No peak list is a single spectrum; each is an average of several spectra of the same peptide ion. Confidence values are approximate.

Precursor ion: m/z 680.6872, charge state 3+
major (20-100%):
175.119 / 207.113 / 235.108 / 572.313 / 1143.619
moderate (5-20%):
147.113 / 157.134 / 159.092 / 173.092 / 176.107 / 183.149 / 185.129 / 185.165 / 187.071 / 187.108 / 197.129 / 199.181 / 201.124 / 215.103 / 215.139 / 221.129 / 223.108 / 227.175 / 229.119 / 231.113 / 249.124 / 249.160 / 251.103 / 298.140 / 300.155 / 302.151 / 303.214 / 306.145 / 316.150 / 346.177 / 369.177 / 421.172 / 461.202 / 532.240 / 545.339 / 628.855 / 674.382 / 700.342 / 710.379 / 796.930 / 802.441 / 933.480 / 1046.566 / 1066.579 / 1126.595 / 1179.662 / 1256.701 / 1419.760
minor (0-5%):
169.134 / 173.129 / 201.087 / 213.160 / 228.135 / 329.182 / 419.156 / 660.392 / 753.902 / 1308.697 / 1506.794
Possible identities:
* YAADLSYLPLMQELEKR: 0.99
Mods: none
Chemical formula: C92H146N22O28S
Theoretical neutral mass: 2039.0398 Da
Bond coverage: 14 of 16
Protein match: Flavodoxin/ferredoxin--NADP reductase (fpr, P28861)
Location: 145-161
Species: Escherichia coli
Identified fragments: 173.129: int LS-CO; 175.119: y1; 187.071: int AD; 201.124: int LS; 207.113: a2; 223.108: int SY-CO; 229.119: int DL; 235.108: b2; 251.103: int SY; 298.140: int DLS-H2O; 300.155: int ADL; 303.214: y2; 306.145: b3; 316.150: int DLS; 329.182: y5-NH3++; 421.172: b4; 545.339: y4; 572.313: y9++; 628.855: y10++; 674.382: y5; 753.902: y12++; 802.441: y6; 933.480: y7; 1046.566: y8; 1126.595: y9-NH3; 1143.619: y9; 1256.701: y10; 1419.760: y11; 1506.794: y12

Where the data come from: Sample source (organism): Escherichia coli. Fragmented by HCD.